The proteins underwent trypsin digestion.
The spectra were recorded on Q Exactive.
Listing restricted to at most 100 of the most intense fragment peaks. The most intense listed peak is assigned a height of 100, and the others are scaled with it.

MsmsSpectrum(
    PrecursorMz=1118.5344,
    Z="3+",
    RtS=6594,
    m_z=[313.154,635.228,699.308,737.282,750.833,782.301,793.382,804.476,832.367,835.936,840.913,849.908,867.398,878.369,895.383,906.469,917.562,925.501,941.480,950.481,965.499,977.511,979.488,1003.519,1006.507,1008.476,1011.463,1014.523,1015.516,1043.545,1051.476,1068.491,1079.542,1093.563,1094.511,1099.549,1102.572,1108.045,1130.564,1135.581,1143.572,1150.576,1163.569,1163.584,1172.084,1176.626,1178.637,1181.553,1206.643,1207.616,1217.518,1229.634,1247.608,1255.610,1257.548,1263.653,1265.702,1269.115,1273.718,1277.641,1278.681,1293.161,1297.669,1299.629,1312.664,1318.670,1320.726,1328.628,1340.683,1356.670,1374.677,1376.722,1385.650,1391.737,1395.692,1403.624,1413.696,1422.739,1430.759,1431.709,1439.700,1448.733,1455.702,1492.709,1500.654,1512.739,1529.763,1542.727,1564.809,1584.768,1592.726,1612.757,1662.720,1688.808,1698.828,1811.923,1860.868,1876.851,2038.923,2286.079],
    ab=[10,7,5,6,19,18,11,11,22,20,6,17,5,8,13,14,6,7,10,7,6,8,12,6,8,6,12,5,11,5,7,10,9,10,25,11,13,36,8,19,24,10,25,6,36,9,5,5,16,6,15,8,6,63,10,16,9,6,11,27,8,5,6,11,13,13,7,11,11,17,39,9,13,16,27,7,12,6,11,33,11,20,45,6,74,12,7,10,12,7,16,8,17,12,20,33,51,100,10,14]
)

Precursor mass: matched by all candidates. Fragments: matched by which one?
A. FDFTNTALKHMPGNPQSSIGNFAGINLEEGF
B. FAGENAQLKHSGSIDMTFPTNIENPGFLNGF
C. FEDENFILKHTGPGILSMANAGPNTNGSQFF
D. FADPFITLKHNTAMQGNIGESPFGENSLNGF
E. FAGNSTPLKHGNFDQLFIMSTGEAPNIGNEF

Answer: C

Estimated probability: 0.99
Annotated peaks:
313.154 y2
635.228 b5
699.308 y6
782.301 b6
793.382 b14(2+)
840.913 b15-H2O(2+)
878.369 b7-NH3
895.383 b7
906.469 b16(2+)
941.480 b17-NH3(2+)
1006.507 b18-H2O(2+)
1008.476 b8
1011.463 y9
1015.516 b18(2+)
1068.491 y10
1099.549 b20-NH3(2+)
1108.045 b20(2+)
1143.572 b21(2+)
1163.569 b22-NH3(2+)
1172.084 b22(2+)
1255.610 b10-H2O
1269.115 b24-NH3(2+)
1277.641 b24(2+)
1356.670 b11-H2O
1374.677 b11
1413.696 b27(2+)
1431.709 b12
1512.739 b29-NH3(2+)
1698.828 b15
1811.923 b16
2286.079 b21